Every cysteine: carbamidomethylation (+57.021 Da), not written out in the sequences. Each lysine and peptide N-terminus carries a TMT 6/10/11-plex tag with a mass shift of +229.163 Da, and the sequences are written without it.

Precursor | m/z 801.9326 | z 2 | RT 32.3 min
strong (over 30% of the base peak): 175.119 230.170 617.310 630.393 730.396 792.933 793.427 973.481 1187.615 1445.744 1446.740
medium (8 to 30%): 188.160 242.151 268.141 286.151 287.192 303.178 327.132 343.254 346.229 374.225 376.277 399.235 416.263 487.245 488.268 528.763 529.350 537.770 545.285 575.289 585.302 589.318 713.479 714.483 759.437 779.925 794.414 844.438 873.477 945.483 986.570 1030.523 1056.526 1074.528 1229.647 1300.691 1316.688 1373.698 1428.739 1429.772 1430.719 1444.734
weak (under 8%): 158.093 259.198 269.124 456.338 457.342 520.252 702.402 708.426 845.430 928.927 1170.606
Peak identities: 158.093: y1-NH3; 175.119: y1; 230.170: cleaved tag; 242.151: int LQ; 259.198: a1; 286.151: y2-NH3; 287.192: b1; 303.178: y2; 346.229: a2; 374.225: b2; 399.235: y3-NH3; 416.263: y3; 488.268: b3; 529.350: y4; 589.318: a4; 617.310: b4; 630.393: y5; 702.402: a5; 730.396: b5; 759.437: y6; 792.933: precursor-H2O 2+; 793.427: precursor-NH3 2+; 844.438: b6; 873.477: y7; 945.483: a7; 973.481: b7; 986.570: y8; 1056.526: b8-H2O; 1074.528: b8; 1187.615: b9; 1229.647: y10; 1300.691: b10; 1316.688: y11; 1428.739: b11
Candidate: GSNELNETLLQR
Est. probability: 99%
Lower-ranked matches: none found
Modified residues: only the fixed ones
Chemical formula: C64[13C]4H116N19[15N]O24
Precursor mass error: -4.3 ppm
Backbone bonds with an ion: 11 of 11
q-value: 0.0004
Protein's organism: Mus musculus
Measured neutral mass: 1601.851 Da
Residues the ladder does not order: none

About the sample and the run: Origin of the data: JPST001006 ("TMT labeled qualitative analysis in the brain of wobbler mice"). The sample comes from Mus musculus. The sample: material: brain; tmt mix: wobbler and wild type; fraction: 5. The peptides come from proteins digested with trypsin. Spectrometer: Q Exactive.